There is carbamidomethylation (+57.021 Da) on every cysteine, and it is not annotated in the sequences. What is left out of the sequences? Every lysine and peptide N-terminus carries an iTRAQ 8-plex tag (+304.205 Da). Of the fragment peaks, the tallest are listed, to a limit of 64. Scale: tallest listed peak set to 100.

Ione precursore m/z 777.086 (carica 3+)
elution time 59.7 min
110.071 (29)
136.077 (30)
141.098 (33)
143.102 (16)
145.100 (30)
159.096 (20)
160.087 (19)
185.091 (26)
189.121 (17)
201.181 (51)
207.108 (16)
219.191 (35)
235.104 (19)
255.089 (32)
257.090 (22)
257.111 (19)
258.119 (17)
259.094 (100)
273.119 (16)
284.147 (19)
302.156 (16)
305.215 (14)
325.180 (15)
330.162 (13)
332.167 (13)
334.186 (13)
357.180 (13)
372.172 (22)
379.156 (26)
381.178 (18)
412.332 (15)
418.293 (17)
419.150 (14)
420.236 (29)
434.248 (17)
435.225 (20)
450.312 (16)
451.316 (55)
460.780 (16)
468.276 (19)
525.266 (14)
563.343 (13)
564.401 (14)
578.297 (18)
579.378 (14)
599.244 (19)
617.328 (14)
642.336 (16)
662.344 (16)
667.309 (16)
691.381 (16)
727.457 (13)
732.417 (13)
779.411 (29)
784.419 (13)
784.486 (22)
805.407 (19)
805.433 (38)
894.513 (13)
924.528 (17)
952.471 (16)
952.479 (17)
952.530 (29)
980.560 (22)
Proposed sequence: DTGLNFFTTMLGYIK (prob. 99%)
Modifications: only the fixed ones
Formula: C94[13C]14H169N23[15N]2O29S
Calculated mass: 2328.2649 Da
Bonds covered: 7 of 14
Precursor neutral mass: 2328.236 Da
Identified fragments:
136.077 → Imm-Y
420.236 → b1
451.316 → y1
564.401 → y2
691.381 → b4
727.457 → y3
784.486 → y4
805.433 → b5

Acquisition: Organism of origin: Arachis hypogaea. Digest: trypsin. Measured on TripleTOF 5600.